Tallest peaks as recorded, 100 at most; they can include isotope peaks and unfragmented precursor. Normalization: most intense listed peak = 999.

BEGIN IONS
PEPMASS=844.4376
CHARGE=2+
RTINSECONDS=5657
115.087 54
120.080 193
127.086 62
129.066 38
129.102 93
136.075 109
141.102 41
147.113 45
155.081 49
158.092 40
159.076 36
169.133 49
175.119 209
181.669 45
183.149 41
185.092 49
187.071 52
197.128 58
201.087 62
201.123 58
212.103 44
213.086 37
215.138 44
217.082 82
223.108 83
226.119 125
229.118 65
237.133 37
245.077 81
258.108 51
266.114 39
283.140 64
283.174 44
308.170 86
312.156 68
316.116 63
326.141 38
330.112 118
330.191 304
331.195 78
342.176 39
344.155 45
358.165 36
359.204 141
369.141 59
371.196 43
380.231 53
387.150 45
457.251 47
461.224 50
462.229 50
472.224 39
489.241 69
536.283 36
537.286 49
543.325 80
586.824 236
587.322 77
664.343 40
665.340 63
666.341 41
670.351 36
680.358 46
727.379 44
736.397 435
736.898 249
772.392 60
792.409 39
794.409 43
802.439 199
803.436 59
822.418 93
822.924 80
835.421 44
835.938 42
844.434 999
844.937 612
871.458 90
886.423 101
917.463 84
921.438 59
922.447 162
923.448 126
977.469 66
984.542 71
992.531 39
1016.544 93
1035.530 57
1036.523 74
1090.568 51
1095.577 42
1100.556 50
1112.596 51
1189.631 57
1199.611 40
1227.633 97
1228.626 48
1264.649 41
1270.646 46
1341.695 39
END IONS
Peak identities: y1 at 175.119, y5 at 489.241, y8 at 802.439, y9 at 917.463, y10 at 1016.544, y11++ at 586.824, y14++ at 736.397, b2 at 217.082, b8 at 886.423, b10 at 1100.556, b11 at 1199.611, b13++ at 664.343, y1-NH3 at 158.092, y3-NH3 at 344.155, y5-NH3 at 472.224, y12-NH3 at 1270.646, y13-NH3 at 1341.695, y14-H2O++ at 727.379, b3-H2O at 312.156, precursor-H2O++ at 835.421, precursor++ at 844.434, y11++ iso1 at 587.322, y14++ iso1 at 736.898, y8 iso1 at 803.436, precursor++ iso1 at 844.937
Potential peptides:
- TDLADRVDTLVGAGER | 99%
Chemical formula: C69H118N22O27
Error: +4.1 ppm
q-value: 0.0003
Protein match: Probable molybdenum cofactor guanylyltransferase (mobA, P9WJQ9)
Organism: Mycobacterium tuberculosis
Neutral mass: 1686.861 Da
Residues the ladder does not order: T1-D2, L3-D5, T9-L10, G12-A13, G14-E15
Apparently also in the isolation window: EGAEIVISDIDEATVK [z=2] - y1 at 147.113, b2 at 187.071, b3 at 258.108, b4 at 387.150, y10 at 1090.568, y11 at 1189.631

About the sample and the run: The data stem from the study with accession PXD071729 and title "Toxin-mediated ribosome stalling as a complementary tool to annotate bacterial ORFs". Sample source (organism): Mycobacterium tuberculosis H37Rv. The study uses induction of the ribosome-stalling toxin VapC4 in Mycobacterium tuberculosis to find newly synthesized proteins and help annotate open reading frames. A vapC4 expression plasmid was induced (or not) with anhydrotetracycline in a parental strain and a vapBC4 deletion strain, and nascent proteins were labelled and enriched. Peptides were generated by digestion with trypsin. The mass spectrometer was Orbitrap Eclipse.